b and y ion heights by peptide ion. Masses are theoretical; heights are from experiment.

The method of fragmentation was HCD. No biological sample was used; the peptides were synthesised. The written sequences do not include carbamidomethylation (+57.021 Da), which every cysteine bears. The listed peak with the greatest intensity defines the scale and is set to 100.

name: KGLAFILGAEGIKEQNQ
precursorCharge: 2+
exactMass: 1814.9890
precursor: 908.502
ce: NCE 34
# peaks
147.076; 33 [y1]
186.124; 15 [b2]
261.119; 43 [y2]
299.208; 53 [b3]
370.245; 74 [b4]
389.178; 11 [y3]
517.313; 100 [b5]
529.306; 4 [b11^2]
630.397; 98 [b6]
646.315; 86 [y5]
714.417; 18 [b14^2]
743.481; 50 [b7]
759.400; 14 [y6]
759.402; 14 [y14^2]
778.446; 10 [b15^2]
816.421; 36 [y7]
835.467; 9 [b16^2]
871.540; 22 [b9]
945.464; 20 [y8]
1000.583; 21 [b10]
1016.501; 10 [y9]
1057.604; 35 [b11]
1073.522; 42 [y10]
1170.688; 42 [b12]
1186.606; 30 [y11]
1298.783; 6 [b13]
1299.690; 15 [y12]
1427.826; 5 [b14]
1446.759; 7 [y13]

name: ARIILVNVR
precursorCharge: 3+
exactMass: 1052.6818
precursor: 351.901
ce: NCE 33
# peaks
175.119; 61 [y1]
228.146; 56 [b2]
274.187; 16 [y2]
341.230; 41 [b3]
388.230; 100 [y3]
454.314; 94 [b4]
487.299; 76 [y4]
567.398; 63 [b5]
600.383; 18 [y5]
666.466; 3 [b6]

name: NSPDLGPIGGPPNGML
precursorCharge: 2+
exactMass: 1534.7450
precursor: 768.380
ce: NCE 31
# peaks
132.102; 4 [y1]
202.082; 19 [b2]
263.142; 7 [y2]
299.135; 3 [b3]
414.162; 9 [b4]
527.246; 12 [b5]
531.260; 12 [y5]
584.267; 10 [b6]
628.312; 100 [y6]
681.320; 3 [b7]
685.334; 18 [y7]
742.355; 17 [y8]
794.404; 13 [b8]
851.426; 5 [b9]
855.439; 2 [y9]
908.447; 11 [b10]
952.492; 12 [y10]
1005.500; 2 [b11]
1009.514; 22 [y11]
1122.598; 2 [y12]
1216.596; 2 [b13]
1273.617; 10 [b14]